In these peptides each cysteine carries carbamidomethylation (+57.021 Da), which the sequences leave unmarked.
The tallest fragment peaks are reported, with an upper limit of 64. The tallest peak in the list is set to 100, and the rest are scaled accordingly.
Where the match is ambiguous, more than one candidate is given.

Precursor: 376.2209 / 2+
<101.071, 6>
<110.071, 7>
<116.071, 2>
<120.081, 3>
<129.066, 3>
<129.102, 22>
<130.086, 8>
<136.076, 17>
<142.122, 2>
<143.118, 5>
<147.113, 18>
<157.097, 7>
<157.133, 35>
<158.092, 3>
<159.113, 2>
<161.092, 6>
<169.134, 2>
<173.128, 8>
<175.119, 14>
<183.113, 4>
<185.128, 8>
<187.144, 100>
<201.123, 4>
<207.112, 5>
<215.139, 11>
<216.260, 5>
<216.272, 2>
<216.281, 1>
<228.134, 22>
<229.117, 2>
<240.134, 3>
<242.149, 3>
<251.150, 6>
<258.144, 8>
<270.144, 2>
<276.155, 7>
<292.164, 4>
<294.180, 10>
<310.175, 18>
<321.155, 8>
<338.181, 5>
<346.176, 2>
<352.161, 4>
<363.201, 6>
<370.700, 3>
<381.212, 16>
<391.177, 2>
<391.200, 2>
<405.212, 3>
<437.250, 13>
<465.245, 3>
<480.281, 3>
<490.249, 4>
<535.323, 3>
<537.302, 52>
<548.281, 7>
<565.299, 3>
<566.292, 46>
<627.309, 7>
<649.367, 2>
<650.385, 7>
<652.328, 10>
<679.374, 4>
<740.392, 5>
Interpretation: TLGVAYK
P(correct): 99%
Next best: n/a
Chemical formula: C35H58N8O10; Precursor mass error: -0.5 ppm; Explained intensity: 51%; Neutral mass: 750.427 Da
Peak identities:
147.11 y1
310.18 y2
381.21 y3
480.28 y4
537.30 y5
650.39 y6
215.14 b2
129.10 y1-H2O
130.09 y1-NH3
292.16 y2-H2O
363.20 y3-H2O
187.14 a2
157.10 int(GV)
228.13 int(GVA)
391.20 int(GVAY)
136.08 immonium Y

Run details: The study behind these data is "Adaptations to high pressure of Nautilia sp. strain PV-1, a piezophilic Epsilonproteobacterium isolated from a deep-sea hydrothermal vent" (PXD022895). Biological source: Nautilia sp. PV-1. Sample conditions: strain: PV-1; material: cells; genome: NZ_CP026530. Proteins were cut into peptides with trypsin. MS used: Q Exactive HF.